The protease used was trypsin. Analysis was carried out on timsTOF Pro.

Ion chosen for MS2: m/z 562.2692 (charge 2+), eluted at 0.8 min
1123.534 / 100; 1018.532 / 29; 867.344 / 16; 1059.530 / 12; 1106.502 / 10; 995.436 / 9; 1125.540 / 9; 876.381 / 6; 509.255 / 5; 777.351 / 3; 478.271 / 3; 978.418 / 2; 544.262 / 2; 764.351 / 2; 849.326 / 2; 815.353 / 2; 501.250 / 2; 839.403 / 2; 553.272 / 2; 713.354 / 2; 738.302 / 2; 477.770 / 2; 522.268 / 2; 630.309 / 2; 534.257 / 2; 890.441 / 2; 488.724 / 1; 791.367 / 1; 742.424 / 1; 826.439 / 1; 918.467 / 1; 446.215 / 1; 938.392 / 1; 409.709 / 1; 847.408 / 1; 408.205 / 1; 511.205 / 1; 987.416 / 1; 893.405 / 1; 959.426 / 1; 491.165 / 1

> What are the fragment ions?
m/z 553.272: p-H2O++
m/z 738.302: y6
m/z 849.326: y7-H2O
m/z 867.344: y7
m/z 876.381: b7
m/z 959.426: b8-H2O
m/z 978.418: y8-NH3
m/z 995.436: y8
m/z 1123.534: p

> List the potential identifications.
KKEDDMETK (0.99)

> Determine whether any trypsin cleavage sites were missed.
The missed-cleavage count is 2, with no cut after K1 and K2.

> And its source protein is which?
Protein phosphatase methylesterase 1 (Ppme1, Q8BVQ5), residues 272 to 280.